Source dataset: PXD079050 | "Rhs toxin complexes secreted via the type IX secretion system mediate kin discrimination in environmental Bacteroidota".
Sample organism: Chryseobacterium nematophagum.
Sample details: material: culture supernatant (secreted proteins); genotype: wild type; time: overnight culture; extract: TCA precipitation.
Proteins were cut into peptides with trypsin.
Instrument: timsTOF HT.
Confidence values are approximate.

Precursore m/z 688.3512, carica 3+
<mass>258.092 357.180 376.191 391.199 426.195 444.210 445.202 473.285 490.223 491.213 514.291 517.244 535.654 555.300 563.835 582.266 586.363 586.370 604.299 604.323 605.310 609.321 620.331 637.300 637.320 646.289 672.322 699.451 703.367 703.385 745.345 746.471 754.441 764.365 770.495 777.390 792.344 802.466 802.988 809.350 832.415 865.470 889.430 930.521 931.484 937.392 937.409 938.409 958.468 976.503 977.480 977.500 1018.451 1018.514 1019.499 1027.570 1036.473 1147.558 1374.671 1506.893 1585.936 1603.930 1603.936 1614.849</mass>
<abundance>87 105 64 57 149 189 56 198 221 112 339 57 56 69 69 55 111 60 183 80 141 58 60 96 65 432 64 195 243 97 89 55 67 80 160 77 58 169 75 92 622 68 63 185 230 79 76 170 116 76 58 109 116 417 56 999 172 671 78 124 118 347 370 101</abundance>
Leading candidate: QYPAGEYQVPC(cam)ALIIGQR
Confidence: 99%
Alternatives: none found
PTMs: carbamidomethylation on C11; Formula: C92H143N25O27S; Share of listed intensity explained: 32%; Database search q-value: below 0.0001; Neutral mass: 2062.032 Da; Order not fixed by the main ion series: Q1-G5, I15-R18
Peak identities:
* 391.199 = internal YQV
* 473.285 = y4+
* 514.291 = y9++
* 517.244 = b5+
* 555.300 = internal PC(cam)ALI
* 563.835 = y10++
* 586.370 = y5+
* 646.289 = b6+
* 699.451 = y6+
* 770.495 = y7+
* 809.350 = b7+
* 930.521 = y8+
* 937.409 = b8+
* 1018.451 = b9-H2O+
* 1027.570 = y9+
* 1036.473 = b9+
Probable co-eluting peptide: NIESVEVIDGSGR (2+), giving b3+ 357.180, b4+ 444.210, b6+ 672.322, y8+ 832.415, y9+ 931.484, y11+ 1147.558